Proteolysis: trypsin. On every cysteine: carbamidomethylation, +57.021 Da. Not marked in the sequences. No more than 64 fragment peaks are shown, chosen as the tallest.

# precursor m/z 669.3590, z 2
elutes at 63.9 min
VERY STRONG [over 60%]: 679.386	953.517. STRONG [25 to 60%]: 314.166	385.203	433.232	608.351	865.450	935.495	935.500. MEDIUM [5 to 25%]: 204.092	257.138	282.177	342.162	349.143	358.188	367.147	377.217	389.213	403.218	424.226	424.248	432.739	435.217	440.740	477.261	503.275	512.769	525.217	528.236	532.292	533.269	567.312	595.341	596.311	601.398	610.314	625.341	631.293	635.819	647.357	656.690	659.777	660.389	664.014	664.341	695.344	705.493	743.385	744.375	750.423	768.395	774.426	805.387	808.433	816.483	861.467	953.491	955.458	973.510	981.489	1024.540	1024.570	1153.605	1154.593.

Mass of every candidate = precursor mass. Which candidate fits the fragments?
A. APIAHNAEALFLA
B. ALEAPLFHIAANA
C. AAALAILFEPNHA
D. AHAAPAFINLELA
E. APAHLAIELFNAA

Answer: B

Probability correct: 0.99
Explained peaks:
- 596.311: y6
- 743.385: y7 +F
- 953.517: y9 +PL
- 477.261: y9^2+
- 1024.570: y10 +A
- 512.769: y10^2+
- 1153.605: y11 +E
- 314.166: b3 +ALE
- 385.203: b4 +A
- 595.341: b6 +PL
- 532.292: b10^2+
- 625.341: y12-NH3^2+
- 861.467: b8-H2O
- 282.177: internal APL
- 608.351: internal PLFHI
- 679.386: internal PLFHIA